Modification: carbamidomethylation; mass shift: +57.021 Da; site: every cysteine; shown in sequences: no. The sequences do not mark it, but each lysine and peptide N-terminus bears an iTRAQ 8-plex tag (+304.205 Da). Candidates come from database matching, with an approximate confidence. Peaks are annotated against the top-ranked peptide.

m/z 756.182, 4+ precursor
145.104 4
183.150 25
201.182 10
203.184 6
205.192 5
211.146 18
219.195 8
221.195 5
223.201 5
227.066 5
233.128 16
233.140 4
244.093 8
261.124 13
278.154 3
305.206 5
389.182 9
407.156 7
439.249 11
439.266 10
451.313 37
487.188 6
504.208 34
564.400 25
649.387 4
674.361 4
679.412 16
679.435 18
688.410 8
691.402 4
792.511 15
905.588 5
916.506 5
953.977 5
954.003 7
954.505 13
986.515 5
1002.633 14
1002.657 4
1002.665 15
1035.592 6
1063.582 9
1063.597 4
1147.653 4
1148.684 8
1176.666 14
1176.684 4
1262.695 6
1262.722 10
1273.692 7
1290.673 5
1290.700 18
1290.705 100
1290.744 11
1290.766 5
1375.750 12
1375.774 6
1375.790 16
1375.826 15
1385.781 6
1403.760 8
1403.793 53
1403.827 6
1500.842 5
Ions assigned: y1+ +K 451.313, y2+ +I 564.400, y3+ +D 679.435, y4+ +L 792.511, y5+ +L 905.588, y6+ +P 1002.657, b3+ +TER 691.402, b5+ +PQ 916.506, b6+ +F 1063.582, b7+ +L 1176.666, b8+ +N 1290.705, b9+ +L 1403.793, b10+ +P 1500.842, b13++ +YQD 954.003, b8-NH3+ 1273.692, b9-H2O+ 1385.781, a6+ 1035.592, a9+ 1375.790, int(PY-CO) 233.128, int(QD) 244.093, int(PY) 261.124, int(PYQ) 389.182, int(YQD) 407.156, int(PYQD) 504.208, b13++ isotope 954.505
Possible peptides:
- TERPQFLNLPYQDLPLLDIK | 99%
Chemical formula: C126[13C]14H225N33[15N]2O38
Monoisotopic mass: 3020.7160 Da
Explained intensity: 58%
Cleavages seen: 14 of 19
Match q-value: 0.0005
Species: Felis catus
Measured neutral mass: 3020.699 Da

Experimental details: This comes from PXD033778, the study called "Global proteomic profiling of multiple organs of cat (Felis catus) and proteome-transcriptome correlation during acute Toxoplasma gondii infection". Sample from Felis catus. The sample: time: 7 days post-infection. The protease here was trypsin. The instrument in this experiment was TripleTOF 5600.